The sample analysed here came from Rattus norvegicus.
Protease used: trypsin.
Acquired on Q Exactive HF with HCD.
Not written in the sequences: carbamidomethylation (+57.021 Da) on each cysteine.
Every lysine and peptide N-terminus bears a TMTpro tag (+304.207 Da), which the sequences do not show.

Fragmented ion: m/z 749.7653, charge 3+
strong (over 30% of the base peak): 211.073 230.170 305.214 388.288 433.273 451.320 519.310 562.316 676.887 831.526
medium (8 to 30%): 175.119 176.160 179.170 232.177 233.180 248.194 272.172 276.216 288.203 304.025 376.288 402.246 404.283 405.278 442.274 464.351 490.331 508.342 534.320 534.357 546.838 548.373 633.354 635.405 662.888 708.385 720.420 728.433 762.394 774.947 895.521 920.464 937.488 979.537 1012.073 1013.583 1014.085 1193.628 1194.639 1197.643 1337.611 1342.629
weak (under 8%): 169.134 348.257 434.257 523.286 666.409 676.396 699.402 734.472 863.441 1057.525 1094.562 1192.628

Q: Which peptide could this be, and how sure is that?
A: QEAETGKPVTM[+15.9949]K
Probability: 99%
Also possible: none

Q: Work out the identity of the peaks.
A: 305.214 -> intact tag; 831.526 -> y5-CH4SO+; 451.320 -> y1+; 433.273 -> b1+; 676.887 -> b7++; 562.316 -> b2+; 635.405 -> y3-CH4SO+; 762.394 -> b4+; 534.357 -> y2-CH4SO+; 920.464 -> b6+; 633.354 -> b3+; 728.433 -> p-CH4SO+++; 534.320 -> a2+; 895.521 -> y5+; 774.947 -> b9++; 720.420 -> int(ETGK); 405.278 -> a1+; 863.441 -> b5+; 734.472 -> y4-CH4SO+; 699.402 -> y3+

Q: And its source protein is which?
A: Cytochrome P450 3A1 (Cyp3a1, P04800), residues 162 to 173; it is shared, with other genes numbering 1.